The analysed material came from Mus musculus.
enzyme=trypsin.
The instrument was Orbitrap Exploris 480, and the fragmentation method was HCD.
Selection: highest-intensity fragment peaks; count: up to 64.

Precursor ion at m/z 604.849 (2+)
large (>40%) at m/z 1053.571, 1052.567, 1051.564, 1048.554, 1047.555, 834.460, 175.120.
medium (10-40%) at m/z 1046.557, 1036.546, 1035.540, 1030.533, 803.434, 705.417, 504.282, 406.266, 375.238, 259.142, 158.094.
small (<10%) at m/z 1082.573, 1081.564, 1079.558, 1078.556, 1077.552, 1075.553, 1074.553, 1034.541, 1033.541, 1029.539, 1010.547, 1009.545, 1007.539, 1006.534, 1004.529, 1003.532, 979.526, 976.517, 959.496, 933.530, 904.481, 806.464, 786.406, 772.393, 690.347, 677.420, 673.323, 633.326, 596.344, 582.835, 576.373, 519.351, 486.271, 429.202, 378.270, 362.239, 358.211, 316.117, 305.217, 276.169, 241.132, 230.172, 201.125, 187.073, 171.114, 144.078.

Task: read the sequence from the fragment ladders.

Precursor record: m/z 604.849 | charge 2+ | neutral mass 1207.683 Da.

y ladder, read from the C-terminal end, beginning with water plus a proton (19.018):
y1 175.120: +156.102 = R
y2 276.169: +101.049 = T
y3 375.238: +99.069 = V
y4 504.282: +129.044 = E
y5 633.326: +129.044 = E
y6 690.347: +57.021 = G
y7 803.434: +113.087 = L/I
Step from the final y ion to the whole peptide (MH+): 405.26 = T with the terminal +304.21

b series (read from the N-terminus; start 1.007, a proton):
b1 406.266: +405.259 = T with the terminal +304.21
b2 519.351: +113.085 = L/I
b3 576.373: +57.022 = G
b4 705.417: +129.044 = E
b5 834.460: +129.043 = E
b6 933.530: +99.070 = V
Going from the last b ion to the whole peptide (MH+ minus water): 257.15 = tentatively R + T, order unknown

The match is the peptide (tmtpro)-TLGEEVTR. Its calculated mass is 1207.673 Da. The steps do not tell L from I, so the letters chosen there are not shown by the ladders.

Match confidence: 99%
Fragment matches:
- 834.46: b5+
- 175.12: y1+
- 705.42: b4+
- 375.24: y3+
- 504.28: y4+
- 259.14: y2-NH3+
- 406.27: b1+
- 803.43: y7+
- 158.09: y1-NH3+
- 519.35: b2+
- 690.35: y6+
- 933.53: b6+
- 576.37: b3+
- 806.46: a5+
- 276.17: y2+
- 316.12: internal-GEE
- 677.42: a4+
- 358.21: y3-NH3+
- 429.20: internal-LGEE
- 633.33: y5+
- 378.27: a1+
- 486.27: y4-H2O+
- 305.22: intact tag
- 673.32: y6-NH3+
- 786.41: y7-NH3+